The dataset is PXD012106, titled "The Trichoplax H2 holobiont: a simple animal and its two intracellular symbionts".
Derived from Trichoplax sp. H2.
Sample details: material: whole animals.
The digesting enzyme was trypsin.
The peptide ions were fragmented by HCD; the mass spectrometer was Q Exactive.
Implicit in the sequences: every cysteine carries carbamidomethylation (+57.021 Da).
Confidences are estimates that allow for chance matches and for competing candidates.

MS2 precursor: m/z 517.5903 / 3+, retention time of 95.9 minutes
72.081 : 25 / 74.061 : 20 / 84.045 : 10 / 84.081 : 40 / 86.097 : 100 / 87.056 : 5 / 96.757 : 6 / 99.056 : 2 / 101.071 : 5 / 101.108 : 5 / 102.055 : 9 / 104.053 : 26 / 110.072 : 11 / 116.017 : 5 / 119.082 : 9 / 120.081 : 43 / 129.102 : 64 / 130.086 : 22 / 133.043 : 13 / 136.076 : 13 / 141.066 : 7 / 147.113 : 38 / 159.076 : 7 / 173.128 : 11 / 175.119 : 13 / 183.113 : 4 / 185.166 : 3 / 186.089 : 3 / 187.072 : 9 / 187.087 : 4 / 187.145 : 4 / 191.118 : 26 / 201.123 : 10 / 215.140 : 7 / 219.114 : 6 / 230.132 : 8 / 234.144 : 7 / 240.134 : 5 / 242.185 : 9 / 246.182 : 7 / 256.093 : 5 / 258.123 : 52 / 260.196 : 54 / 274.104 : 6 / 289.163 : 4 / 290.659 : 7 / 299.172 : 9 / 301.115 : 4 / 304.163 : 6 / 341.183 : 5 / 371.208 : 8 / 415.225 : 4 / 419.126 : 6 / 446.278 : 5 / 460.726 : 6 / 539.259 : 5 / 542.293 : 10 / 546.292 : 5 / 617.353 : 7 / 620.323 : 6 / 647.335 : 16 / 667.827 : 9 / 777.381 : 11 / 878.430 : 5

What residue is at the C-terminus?
The residue is lysine (K).

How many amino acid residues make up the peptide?
13 amino acid residues.

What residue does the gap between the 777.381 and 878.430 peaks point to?
The two peaks differ by 101.049; this matches threonine (T), residue mass 101.048.

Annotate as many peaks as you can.
147.113	y1 +K
74.061	y1++
246.182	y2 +V
617.353	y5 +EEI
777.381	y6 +C
878.430	y7 +T
242.185	b2 +IK
542.293	b5 +AND
129.102	y1-H2O
130.086	y1-NH3
301.115	int AND
419.126	int CEE
72.081	imm V
84.045	imm E-H2O
84.081	imm K-NH3
86.097	imm L/I
87.056	imm N
101.108	imm K
102.055	imm E
104.053	imm M
133.043	imm C(cam)

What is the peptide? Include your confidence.
IKANDMTCEEIVK
P(correct): 0.99